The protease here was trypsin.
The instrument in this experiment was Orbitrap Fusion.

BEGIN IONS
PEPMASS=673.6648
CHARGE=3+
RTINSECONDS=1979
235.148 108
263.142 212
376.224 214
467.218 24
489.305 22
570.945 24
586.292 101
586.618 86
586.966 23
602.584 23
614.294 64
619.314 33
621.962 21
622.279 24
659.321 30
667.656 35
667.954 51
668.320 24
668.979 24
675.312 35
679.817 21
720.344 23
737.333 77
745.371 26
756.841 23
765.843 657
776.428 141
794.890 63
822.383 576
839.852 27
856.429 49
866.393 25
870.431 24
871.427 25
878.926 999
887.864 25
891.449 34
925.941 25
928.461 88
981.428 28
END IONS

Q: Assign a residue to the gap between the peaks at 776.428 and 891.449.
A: The spacing of 115.021 matches aspartate (D), whose residue mass is 115.027.

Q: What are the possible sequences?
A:
  YVLLGDDSQHDPVLYER - 99%

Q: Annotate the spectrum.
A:
mz,ion
467.218,y3
776.428,y6
891.449,y7
679.817,y11++
737.333,y12++
765.843,y13++
822.383,y14++
878.926,y15++
928.461,y16++
619.314,y16+++
263.142,b2
376.224,b3
489.305,b4
622.279,b11++
720.344,b13++
756.841,y13-H2O++
235.148,a2
667.656,parent-H2O+++